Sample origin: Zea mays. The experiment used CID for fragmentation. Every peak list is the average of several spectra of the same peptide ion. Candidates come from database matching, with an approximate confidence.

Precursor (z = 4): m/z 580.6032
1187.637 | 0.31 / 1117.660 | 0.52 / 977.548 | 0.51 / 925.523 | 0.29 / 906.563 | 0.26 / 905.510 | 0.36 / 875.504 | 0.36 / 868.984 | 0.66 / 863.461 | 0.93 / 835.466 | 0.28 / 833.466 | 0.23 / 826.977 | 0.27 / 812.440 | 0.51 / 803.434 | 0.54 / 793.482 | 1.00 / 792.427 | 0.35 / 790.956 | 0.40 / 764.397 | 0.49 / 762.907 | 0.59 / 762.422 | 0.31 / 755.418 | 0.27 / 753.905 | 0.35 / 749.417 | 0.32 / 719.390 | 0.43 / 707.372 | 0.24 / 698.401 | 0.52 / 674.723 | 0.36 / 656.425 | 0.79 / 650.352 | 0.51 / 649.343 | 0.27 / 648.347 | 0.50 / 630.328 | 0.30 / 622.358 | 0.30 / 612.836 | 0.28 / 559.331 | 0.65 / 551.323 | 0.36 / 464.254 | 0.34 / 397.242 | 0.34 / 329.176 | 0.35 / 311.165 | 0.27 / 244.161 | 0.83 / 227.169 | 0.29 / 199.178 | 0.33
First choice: LLAGVTIAHGGVLPNIHSVLLPK 0.90
Modified residues: none; Calculated mass: 2318.3838 Da; Explained intensity: 40%; Cleavages seen: 10 of 22; Order not fixed by the main ion series: G4-I7, H9-L13, P14-N15, S18-V19, P22-K23
Peak identities:
- 199.178: a2
- 227.169: b2
- 244.161: y2
- 329.176: internal-AGVT
- 397.242: y7++
- 551.323: y16+++
- 559.331: y10++
- 656.425: y6
- 674.723: y20+++
- 698.401: y21+++
- 790.956: y15++
- 793.482: y7
- 906.563: y8
- 925.523: b19++
- 1117.660: y10